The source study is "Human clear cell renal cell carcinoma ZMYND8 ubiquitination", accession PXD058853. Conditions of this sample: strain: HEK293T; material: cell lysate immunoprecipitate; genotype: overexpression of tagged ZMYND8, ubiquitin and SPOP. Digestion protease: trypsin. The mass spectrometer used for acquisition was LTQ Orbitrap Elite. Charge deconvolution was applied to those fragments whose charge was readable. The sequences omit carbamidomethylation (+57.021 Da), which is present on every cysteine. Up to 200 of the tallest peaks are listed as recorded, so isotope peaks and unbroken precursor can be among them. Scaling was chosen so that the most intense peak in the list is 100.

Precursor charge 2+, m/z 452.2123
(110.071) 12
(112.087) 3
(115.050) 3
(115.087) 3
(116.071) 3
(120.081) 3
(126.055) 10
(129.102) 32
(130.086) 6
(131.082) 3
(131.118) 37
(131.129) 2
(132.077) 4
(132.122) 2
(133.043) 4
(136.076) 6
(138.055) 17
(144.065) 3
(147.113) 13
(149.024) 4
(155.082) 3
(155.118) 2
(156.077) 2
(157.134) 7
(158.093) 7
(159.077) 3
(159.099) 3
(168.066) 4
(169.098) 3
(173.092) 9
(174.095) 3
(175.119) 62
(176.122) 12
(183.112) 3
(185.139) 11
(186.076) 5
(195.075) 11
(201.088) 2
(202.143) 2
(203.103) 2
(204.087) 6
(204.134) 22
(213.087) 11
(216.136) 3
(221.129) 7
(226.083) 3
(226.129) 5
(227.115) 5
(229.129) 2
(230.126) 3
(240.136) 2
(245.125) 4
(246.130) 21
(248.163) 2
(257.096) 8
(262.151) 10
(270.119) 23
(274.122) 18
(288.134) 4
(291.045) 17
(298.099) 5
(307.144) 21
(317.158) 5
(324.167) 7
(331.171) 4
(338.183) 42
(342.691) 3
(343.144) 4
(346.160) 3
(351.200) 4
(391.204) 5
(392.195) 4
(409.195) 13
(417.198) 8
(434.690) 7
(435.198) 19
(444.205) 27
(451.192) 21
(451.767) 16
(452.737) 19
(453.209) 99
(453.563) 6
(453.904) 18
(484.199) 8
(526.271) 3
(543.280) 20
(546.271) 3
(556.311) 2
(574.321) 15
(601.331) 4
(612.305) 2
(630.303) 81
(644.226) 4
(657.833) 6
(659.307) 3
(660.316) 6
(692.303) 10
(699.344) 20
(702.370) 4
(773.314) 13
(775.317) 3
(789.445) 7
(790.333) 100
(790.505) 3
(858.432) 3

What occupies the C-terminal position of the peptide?
Residue: lysine (K).

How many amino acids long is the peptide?
Residues: 7.

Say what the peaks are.
y1	147.113
y2	307.144
y3	444.205
y5	630.303
y6	790.333
b2	274.122
y1-H2O	129.102
y1-NH3	130.086
y6-NH3	773.314
b3-H2O	343.144
a2	246.130
SVH internal	324.167
CSVH internal	484.199
immonium H	110.071
immonium C(cam)	133.043

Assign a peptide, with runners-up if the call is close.
LCSVHCK
Certainty: 98%
Not ruled out: nothing close

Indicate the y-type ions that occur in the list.
y1, y2, y3, y5 and y6.

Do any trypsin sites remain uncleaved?
There are none.

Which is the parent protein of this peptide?
Isoform 2 of Myc-associated zinc finger protein (MAZ, P56270-2), residues 456 to 462.

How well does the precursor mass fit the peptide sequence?
Against the calculated m/z of 452.2124, the error is -0.2 ppm.